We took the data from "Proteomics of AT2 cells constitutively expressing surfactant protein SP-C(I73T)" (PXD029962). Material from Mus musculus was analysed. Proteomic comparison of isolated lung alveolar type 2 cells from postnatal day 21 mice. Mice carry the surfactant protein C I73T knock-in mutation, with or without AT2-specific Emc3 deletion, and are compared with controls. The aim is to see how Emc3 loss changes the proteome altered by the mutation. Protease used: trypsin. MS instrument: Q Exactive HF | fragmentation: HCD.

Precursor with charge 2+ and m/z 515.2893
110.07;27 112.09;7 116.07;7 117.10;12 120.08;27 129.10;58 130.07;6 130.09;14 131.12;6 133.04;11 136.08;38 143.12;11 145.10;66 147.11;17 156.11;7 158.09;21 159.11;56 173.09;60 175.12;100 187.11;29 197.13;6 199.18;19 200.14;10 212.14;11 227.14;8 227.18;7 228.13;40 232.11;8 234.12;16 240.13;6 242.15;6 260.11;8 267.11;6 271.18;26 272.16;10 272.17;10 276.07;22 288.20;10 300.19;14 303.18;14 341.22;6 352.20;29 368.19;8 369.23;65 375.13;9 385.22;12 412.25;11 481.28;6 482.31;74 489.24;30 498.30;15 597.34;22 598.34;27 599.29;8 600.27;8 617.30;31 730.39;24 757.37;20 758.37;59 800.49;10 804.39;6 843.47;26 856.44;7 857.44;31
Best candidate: SVLLQGEGAR [firm]
Modified residues: none | Cleavages seen: 6 of 9 | Organism: Mus musculus
Peak identities:
110.07;27 [?] 112.09;7 [imm. R-NH3] 116.07;7 [?] 117.10;12 [?] 120.08;27 [?] 129.10;58 [?] 130.07;6 [?] 130.09;14 [?] 131.12;6 [?] 133.04;11 [?] 136.08;38 [?] 143.12;11 [?] 145.10;66 [?] 147.11;17 [?] 156.11;7 [?] 158.09;21 [y1-NH3] 159.11;56 [a2] 173.09;60 [?] 175.12;100 [y1] 187.11;29 [b2] 197.13;6 [?] 199.18;19 [?] 200.14;10 [?] 212.14;11 [?] 227.14;8 [?] 227.18;7 [?] 228.13;40 [?] 232.11;8 [?] 234.12;16 [?] 240.13;6 [?] 242.15;6 [?] 260.11;8 [?] 267.11;6 [?] 271.18;26 [?] 272.16;10 [?] 272.17;10 [?] 276.07;22 [?] 288.20;10 [?] 300.19;14 [b3] 303.18;14 [y3] 341.22;6 [?] 352.20;29 [?] 368.19;8 [?] 369.23;65 [?] 375.13;9 [?] 385.22;12 [?] 412.25;11 [int LLQG] 481.28;6 [?] 482.31;74 [?] 489.24;30 [y5] 498.30;15 [?] 597.34;22 [?] 598.34;27 [?] 599.29;8 [y6-H2O] 600.27;8 [y6-NH3] 617.30;31 [y6] 730.39;24 [y7] 757.37;20 [?] 758.37;59 [?] 800.49;10 [?] 804.39;6 [?] 843.47;26 [y8] 856.44;7 [?] 857.44;31 [?]
Likely also present: TAVC[+57.0215]DIPPR, 2+, precursor 514.76. Ions: b2 173.09, b3 272.16, y2 272.17, y3 369.23, y4 482.31, y5 597.34, y6 757.37, y7 856.44